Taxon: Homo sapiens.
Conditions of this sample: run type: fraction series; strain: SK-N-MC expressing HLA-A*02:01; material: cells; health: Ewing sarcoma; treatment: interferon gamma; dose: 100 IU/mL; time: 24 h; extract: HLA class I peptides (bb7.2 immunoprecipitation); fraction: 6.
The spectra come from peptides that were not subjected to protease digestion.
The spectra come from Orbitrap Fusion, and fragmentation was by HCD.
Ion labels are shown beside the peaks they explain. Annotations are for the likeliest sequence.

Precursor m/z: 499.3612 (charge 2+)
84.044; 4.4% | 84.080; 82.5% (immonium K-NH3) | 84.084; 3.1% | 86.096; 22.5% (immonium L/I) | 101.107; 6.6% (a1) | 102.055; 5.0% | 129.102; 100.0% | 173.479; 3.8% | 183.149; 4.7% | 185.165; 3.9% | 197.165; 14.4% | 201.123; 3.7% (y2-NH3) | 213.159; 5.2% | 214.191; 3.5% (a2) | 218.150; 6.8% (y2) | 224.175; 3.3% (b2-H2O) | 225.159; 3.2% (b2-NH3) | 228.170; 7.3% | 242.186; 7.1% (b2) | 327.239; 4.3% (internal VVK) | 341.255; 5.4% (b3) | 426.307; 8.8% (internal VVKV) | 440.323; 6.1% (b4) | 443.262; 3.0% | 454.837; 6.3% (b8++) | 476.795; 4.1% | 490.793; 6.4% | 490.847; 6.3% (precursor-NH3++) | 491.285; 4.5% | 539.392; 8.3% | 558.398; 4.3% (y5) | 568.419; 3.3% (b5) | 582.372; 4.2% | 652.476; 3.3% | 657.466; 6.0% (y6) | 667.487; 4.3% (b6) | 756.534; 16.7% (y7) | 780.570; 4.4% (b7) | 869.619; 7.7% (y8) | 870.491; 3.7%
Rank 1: KIVVKVLKA, probability 99%
Monoisotopic mass: 996.7059 Da
Explained intensity: 54%
Bond coverage: 8 of 8
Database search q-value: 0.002
Protein match: Large ribosomal subunit protein eL34 (RPL34, P49207)
Organism: Homo sapiens
Measured neutral mass: 996.708 Da